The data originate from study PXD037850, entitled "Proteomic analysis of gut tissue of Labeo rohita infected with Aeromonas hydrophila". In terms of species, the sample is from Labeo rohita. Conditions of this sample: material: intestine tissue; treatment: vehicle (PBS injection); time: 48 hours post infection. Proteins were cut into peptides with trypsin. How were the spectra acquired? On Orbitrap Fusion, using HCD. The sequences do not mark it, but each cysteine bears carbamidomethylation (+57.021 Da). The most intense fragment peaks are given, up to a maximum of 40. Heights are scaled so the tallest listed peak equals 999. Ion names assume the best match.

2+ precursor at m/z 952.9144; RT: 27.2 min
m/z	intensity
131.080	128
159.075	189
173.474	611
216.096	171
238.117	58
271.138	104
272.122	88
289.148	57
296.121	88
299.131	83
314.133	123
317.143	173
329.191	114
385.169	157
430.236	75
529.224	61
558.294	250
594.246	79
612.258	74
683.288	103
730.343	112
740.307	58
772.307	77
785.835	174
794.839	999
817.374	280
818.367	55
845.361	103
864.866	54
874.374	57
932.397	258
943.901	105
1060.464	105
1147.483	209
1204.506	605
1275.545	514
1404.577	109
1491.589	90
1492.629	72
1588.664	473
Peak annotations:
ion	m/z
y3	329.19
y4	430.24
y6	558.29
y8	730.34
y9	817.37
y10	932.40
y11	1060.46
y12	1147.48
y13	1204.51
y14	1275.55
y15	1404.58
y17	1588.66
y17²⁺	794.84
b2	159.08
b3	216.10
b4	317.14
b10	845.36
y13-NH3²⁺	594.25
y17-H2O²⁺	785.84
y19-H2O²⁺	864.87
b4-H2O	299.13
b7-H2O	612.26
b8-H2O	683.29
b9-H2O	740.31
a2	131.08
a4	289.15
p-H2O²⁺	943.90
int(PSE-H2O)	296.12
int(PSE)	314.13
int(PSEA)	385.17
int(PSEAGS)	529.22
Peptide call: SAGTPSEAGSQDSGDGATGPR
Reliability: 99%
Mods: none | Calculated mass: 1903.8144 Da | Intensity explained: 83% | Protein's organism: Labeo rohita | Neutral mass: 1903.814 Da | Order not shown by the fragments: S1-A2, P5-S6, G14-D15, G16-A17, G19-R21